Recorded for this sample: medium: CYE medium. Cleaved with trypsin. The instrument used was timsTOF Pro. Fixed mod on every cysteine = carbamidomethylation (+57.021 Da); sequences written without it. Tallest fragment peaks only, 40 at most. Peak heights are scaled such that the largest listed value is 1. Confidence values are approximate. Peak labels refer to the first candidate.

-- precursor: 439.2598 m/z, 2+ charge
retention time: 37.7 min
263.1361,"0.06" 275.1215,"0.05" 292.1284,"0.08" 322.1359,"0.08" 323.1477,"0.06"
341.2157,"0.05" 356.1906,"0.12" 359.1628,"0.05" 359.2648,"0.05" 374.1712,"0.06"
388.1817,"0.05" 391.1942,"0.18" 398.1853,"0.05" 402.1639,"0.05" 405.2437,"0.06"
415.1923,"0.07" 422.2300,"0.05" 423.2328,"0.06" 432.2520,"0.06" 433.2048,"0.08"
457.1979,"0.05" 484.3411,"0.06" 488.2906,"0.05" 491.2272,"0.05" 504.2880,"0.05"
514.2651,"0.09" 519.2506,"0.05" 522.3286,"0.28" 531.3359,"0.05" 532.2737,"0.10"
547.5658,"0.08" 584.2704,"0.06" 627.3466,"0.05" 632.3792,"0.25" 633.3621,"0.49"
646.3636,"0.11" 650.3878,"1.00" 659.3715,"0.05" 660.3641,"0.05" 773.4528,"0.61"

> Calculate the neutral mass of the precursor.
Result 876.505 Da; calc: (m/z − 1.00728) × 2.

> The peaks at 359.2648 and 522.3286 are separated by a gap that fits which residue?
A gap of 163.0638 fits tyrosine (Y), residue mass 163.0633.

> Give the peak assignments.
y3 +VLK 359.2648, y4 +Y 522.3286, y5 +Q 650.3878, b3 +NIQ 356.1906, b4 +Y 519.2506, y5-NH3 633.3621, internal YV 263.1361, internal QY 292.1284, internal QYV 391.1942

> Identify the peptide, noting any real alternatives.
NIQYVLK
Est. probability: 0.85

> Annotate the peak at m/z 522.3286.
The peak at m/z 522.3286 is y4: the last 4 residues (YVLK), charge 1+.

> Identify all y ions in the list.
y3, y4 and y5.